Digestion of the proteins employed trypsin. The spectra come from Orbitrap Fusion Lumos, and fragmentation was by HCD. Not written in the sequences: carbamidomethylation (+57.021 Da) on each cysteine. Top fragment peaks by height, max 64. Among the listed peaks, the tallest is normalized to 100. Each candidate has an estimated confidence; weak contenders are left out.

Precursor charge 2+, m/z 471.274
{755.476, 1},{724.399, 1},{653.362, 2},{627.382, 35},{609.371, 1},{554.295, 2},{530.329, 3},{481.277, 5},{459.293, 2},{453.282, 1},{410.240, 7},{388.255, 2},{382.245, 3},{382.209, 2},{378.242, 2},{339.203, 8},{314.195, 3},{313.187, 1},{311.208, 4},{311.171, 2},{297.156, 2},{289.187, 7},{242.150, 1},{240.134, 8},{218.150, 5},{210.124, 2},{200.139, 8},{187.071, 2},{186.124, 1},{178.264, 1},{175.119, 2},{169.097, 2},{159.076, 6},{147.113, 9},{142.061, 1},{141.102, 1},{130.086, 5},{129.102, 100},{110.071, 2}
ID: DAKPAAVAAK (very high)
Molecular formula: C41H72N12O13; Intensity explained: 89%; Backbone bonds with an ion: 8 of 9; Precursor neutral mass: 940.533 Da; Order not fixed by the main ion series: D1-A2
Fragment ions:
  129.10 y1-H2O
  130.09 y1-NH3
  147.11 y1
  159.08 a2
  187.07 b2
  200.14 y2-H2O
  218.15 y2
  240.13 int PAA
  242.15 int AAV
  289.19 y3
  297.16 b3-H2O
  313.19 int AAVA
  314.20 y7 2+
  339.20 int PAAV
  378.24 y8 2+
  388.26 y4
  410.24 int PAAVA
  459.29 y5
  481.28 int PAAVAA
  530.33 y6
  554.30 b6
  627.38 y7
  653.36 b7
  724.40 b8
  755.48 y8